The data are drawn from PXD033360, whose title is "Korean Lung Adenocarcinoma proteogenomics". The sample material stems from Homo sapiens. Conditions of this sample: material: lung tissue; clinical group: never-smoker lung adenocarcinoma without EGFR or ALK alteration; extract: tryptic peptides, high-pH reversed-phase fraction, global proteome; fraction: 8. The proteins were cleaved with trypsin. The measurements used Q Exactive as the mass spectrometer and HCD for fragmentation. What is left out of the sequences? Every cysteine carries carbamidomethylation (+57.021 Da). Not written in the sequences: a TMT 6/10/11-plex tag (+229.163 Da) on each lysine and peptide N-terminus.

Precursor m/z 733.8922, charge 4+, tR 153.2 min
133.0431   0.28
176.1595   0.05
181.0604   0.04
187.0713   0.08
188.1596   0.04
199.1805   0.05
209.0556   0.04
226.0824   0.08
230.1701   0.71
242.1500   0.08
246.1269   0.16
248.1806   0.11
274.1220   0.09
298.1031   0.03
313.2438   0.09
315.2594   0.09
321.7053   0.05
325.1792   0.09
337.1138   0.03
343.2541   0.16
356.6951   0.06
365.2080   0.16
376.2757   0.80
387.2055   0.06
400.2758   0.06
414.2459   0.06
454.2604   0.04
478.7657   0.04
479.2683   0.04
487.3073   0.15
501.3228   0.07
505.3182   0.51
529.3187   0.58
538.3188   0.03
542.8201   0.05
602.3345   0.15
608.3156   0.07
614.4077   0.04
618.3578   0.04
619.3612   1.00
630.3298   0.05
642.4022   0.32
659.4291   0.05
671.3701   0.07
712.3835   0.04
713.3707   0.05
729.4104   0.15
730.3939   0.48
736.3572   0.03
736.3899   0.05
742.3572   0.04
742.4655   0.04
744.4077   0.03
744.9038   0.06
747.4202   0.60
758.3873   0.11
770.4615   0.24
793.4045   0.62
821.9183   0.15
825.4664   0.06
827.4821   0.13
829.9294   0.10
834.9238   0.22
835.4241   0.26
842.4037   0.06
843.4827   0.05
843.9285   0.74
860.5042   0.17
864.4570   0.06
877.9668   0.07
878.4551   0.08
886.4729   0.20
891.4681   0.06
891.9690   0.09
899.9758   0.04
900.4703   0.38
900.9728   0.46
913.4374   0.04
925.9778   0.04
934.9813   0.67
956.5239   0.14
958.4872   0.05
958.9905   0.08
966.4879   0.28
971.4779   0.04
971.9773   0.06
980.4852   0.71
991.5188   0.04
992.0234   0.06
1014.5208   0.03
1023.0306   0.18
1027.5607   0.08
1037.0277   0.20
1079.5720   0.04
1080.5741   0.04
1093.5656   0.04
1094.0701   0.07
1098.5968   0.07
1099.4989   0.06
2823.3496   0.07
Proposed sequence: LGELQGEAASREDTICLLQNEK
Match confidence: secure
PTMs: only the fixed ones
Formula: C118[13C]8H212N32[15N]2O43S
Explained intensity: 74%
Bond coverage: 19 of 21
Organism: Homo sapiens
Precursor neutral mass: 2931.540 Da
Stretches of unproven order: S10-R11, E12-D13
Explained peaks:
Imm-C(cam) 133.0431
int(GE) 187.0713
intact tag 230.1701
int(LQ) 242.1500
int(IC-28) 246.1269
int(IC) 274.1220
a1 315.2594
b1 343.2541
y4-18(2+) 365.2080
y1 376.2757
int(ICL) 387.2055
b2 400.2758
y2-18 487.3073
a3 501.3228
y2 505.3182
b3 529.3187
y3-17 602.3345
a4 614.4077
y3 619.3612
b4 642.4022
b11(2+) 671.3701
y4-18 729.4104
y4-17 730.3939
a5 742.4655
y4 747.4202
b5 770.4615
b13(2+) 793.4045
b6 827.4821
b14-18(2+) 834.9238
b14-18(2+) 13C 835.4241
y5-17 843.4827
b14(2+) 843.9285
y5 860.5042
b15-18(2+) 891.4681
b15-18(2+) 13C 891.9690
b15(2+) 900.4703
b15(2+) 13C 900.9728
b7 956.5239
b16-18(2+) 971.4779
b16-17(2+) 971.9773
b16(2+) 980.4852
b8 1027.5607
b17(2+) 1037.0277
b18(2+) 1093.5656
b18(2+) 13C 1094.0701
b9 1098.5968